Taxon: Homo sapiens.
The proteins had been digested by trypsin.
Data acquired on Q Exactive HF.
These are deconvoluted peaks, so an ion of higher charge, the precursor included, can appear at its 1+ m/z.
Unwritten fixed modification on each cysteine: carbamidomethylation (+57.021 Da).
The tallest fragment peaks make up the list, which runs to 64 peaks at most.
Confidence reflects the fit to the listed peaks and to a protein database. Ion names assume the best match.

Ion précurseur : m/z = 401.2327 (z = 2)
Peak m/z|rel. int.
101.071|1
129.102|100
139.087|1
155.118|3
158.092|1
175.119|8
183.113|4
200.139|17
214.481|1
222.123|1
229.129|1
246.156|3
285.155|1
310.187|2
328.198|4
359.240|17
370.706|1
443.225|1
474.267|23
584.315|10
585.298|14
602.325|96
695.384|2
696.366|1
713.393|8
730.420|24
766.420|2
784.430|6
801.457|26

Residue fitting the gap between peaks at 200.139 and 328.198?
Taking the difference yields 128.059, in agreement with glutamine (Q), residue mass 128.059.

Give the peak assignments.
175.119 [y1], 246.156 [y2], 359.240 [y3], 474.267 [y4], 602.325 [y5], 730.420 [y6], 200.139 [b2], 328.198 [b3], 443.225 [b4], 158.092 [y1-17], 229.129 [y2-17], 584.315 [y5-18], 585.298 [y5-17], 713.393 [y6-17], 183.113 [b2-17], 310.187 [b3-18], 801.457 [parent], 101.071 [Q immonium]

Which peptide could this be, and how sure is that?
AKQDLAR, 0.99

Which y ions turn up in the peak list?
y1, y2, y3, y4, y5 and y6.

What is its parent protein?
Keratin, type II cytoskeletal 6A (KRT6A, P02538), residues 437 to 443; the same sequence is also encoded elsewhere (other genes: 2).